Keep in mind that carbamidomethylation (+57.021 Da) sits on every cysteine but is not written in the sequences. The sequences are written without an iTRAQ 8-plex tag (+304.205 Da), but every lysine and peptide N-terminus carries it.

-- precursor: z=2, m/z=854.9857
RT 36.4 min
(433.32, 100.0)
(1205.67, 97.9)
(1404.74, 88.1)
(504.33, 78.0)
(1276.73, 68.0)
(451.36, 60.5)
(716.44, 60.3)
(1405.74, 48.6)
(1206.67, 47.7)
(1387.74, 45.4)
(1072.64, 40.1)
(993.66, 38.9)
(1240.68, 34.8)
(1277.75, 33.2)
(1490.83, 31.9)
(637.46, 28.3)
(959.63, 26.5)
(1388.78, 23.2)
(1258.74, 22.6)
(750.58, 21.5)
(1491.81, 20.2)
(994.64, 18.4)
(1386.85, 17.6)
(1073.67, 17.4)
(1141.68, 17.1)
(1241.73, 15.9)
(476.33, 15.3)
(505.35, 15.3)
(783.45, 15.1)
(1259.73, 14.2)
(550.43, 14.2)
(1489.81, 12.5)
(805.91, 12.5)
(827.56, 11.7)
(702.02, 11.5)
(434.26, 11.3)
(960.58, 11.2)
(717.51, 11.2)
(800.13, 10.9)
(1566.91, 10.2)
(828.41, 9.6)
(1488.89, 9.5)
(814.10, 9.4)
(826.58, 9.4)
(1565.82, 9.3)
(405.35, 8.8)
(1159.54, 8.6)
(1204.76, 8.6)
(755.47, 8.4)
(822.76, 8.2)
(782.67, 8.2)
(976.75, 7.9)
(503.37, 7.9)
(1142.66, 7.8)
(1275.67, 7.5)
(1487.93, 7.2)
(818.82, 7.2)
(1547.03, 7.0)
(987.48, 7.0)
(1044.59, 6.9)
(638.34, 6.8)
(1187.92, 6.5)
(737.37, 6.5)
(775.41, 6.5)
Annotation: 451.36 is y1 +K | 550.43 is y2 +V | 637.46 is y3 +S | 750.58 is y4 +I | 993.66 is y6 +NE | 1205.67 is y8 +PD | 1276.73 is y9 +A | 433.32 is b1 +Q | 504.33 is b2 +A | 716.44 is b4 +PD | 959.63 is b6 +NE | 1072.64 is b7 +I | 1159.54 is b8 +S | 1258.74 is b9 +V | 976.75 is y6-NH3 | 1141.68 is b8-H2O | 1240.68 is b9-H2O | 405.35 is a1 | 476.33 is a2 | 1044.59 is a7 | 434.26 is b1 M+1 | 505.35 is b2 M+1 | 638.34 is y3 M+1 | 717.51 is b4 M+1 | 960.58 is b6 M+1 | 994.64 is y6 M+1 | 1073.67 is b7 M+1 | 1206.67 is y8 M+1 | 1241.73 is b9-H2O M+1 | 1277.75 is y9 M+1
Match: QAPDNEISVK
Confidence in the match: 0.99
Modified residues: only the fixed ones; Formula: C60[13C]14H125N19[15N]2O24; Error: -2.8 ppm; Share of listed intensity explained: 64%; Bond coverage: 7 of 9; Precursor neutral mass: 1707.957 Da; Order not shown by the fragments: P3-D4, N5-E6

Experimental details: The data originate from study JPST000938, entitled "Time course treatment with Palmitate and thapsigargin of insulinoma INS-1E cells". Organism of origin: Rattus rattus. Conditions of this sample: material: INS-1E insulinoma cells; strain: INS-1E. The proteins were cleaved with trypsin. Acquisition: CID on LTQ Orbitrap Velos. Fragments were measured at unit resolution, so match them within 0.5 m/z.